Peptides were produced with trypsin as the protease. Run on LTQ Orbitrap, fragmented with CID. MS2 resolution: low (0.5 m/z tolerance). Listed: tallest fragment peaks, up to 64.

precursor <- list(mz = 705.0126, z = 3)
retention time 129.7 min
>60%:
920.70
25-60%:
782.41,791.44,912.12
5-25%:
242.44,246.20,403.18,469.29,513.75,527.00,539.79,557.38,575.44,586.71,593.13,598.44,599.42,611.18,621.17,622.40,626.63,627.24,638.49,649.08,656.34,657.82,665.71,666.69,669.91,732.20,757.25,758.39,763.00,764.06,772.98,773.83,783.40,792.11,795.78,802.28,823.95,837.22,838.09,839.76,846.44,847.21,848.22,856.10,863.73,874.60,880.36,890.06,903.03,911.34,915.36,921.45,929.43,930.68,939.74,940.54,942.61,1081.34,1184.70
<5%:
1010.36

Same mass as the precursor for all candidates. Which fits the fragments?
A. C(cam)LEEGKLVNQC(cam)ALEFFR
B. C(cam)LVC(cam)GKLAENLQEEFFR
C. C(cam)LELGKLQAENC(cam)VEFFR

Chosen: A (C(cam)LEEGKLVNQC(cam)ALEFFR).

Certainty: 0.99
Peaks accounted for:
246.20,a2
403.18,b3
469.29,y3
598.44,y4
599.42,y4 isotope
666.69,b11++
758.39,b13++
763.00,y12++
782.41,y6
783.40,y6 isotope
791.44,y13++
856.10,y14++
920.70,y15++
929.43,b8
942.61,y7
1184.70,y9